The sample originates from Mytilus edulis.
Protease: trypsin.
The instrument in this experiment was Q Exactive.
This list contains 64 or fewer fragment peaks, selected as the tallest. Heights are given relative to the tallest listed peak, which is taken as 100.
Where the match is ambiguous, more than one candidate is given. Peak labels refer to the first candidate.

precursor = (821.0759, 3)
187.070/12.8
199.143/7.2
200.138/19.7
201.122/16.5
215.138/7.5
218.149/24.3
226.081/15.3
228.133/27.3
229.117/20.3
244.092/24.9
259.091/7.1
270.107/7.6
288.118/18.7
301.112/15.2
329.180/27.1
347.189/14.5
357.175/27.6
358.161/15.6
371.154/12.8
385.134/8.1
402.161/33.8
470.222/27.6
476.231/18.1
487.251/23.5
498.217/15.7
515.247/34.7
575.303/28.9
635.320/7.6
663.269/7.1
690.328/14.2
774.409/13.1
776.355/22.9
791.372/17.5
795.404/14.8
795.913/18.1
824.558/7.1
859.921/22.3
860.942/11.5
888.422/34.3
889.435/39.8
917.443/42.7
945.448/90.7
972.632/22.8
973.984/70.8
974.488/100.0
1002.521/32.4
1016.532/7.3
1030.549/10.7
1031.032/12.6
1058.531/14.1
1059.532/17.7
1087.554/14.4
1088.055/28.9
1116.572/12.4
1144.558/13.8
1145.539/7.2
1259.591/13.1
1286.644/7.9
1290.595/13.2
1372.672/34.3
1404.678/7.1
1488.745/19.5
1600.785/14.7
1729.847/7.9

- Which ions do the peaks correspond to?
  218.15  y2
347.19  y3
476.23  y4
575.30  y5
690.33  y6
791.37  y7
888.42  y8
945.45  y9
1058.53  y10
1286.64  y12
795.40  y14(2+)
859.92  y15(2+)
917.44  y16(2+)
973.98  y17(2+)
1030.55  y18(2+)
1087.55  y19(2+)
288.12  b3
402.16  b4
515.25  b5
1290.60  b11
200.14  y2-H2O
201.12  y2-NH3
329.18  y3-H2O
635.32  y12-NH3(2+)
270.11  b3-H2O
385.13  b4-NH3
498.22  b5-NH3
487.25  a5
187.07  int. GE
226.08  int. EN-H2O
228.13  int. NI
229.12  int. ID
244.09  int. EN
259.09  int. EE
301.11  int. GEN
357.18  int. ENI
358.16  int. IDE
371.15  int. GPTD
795.91  y14(2+)+i
974.49  y17(2+)+i
1059.53  y10+i
1088.06  y19(2+)+i

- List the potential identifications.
  1. TGENIIDEFRDLIGPTDVEEAK, probability 99%

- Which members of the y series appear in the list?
  y2, y3, y4, y5, y6, y7, y8, y9, y10, y12, y14, y15, y16, y17, y18 and y19.

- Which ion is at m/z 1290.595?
  Peak m/z 1290.595 -> b11: the first 11 residues (TGENIIDEFRD), charge 1+.